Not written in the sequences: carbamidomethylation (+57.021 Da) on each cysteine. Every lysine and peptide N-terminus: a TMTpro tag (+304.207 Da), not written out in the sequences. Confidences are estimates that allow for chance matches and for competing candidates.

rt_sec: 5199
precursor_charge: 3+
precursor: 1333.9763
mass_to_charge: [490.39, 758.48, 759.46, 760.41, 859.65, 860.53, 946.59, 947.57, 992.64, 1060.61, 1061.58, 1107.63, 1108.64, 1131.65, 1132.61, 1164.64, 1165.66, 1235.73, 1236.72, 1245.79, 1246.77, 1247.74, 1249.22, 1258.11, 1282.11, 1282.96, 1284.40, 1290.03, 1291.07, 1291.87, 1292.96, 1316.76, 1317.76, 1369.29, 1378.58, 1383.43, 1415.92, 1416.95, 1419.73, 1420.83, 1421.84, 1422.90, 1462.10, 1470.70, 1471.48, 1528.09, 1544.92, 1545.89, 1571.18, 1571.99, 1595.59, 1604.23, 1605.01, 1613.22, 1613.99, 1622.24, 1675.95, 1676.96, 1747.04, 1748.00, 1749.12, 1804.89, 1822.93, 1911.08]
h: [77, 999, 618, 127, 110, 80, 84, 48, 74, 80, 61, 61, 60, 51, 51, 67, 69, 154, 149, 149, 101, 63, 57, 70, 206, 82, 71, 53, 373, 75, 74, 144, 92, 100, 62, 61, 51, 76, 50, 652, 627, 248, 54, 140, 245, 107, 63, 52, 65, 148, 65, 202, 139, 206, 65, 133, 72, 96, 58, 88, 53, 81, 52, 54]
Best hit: GQPGNAYDGAGQPSAAYLSMSQGAVANANSTPPPYER at M+1 (0.55); GQPGN(deam)AYDGAGQPSAAYLSMSQGAVANANSTPPPYER (0.20); something unlisted (0.25)
Precursor neutral mass: 3998.907 Da (M+1 peak)
Interpreted peaks for the leading candidate:
490.39  b2+
758.48  y6+ or b5+
859.65  y7+
946.59  y8+
947.57  y8+ isotope
992.64  b7+
1060.61  y9+
1061.58  y9+ isotope
1107.63  b8+
1131.65  y10+
1235.73  b10+
1236.72  b10+ isotope
1245.79  y11+
1246.77  y11+ isotope
1316.76  y12+
1317.76  y12+ isotope
1415.92  y13+
1420.83  b12+
1421.84  b12+ isotope
1470.70  b28++
1571.18  b30++
1675.95  b15+
1747.04  b16+

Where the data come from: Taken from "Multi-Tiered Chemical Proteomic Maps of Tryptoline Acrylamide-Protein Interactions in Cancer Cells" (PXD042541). The sample is from Homo sapiens. Sample conditions: strain: Ramos; material: cells. The peptides result from digestion with trypsin. The data were collected using CID fragmentation. Fragment tolerance: 0.5 m/z.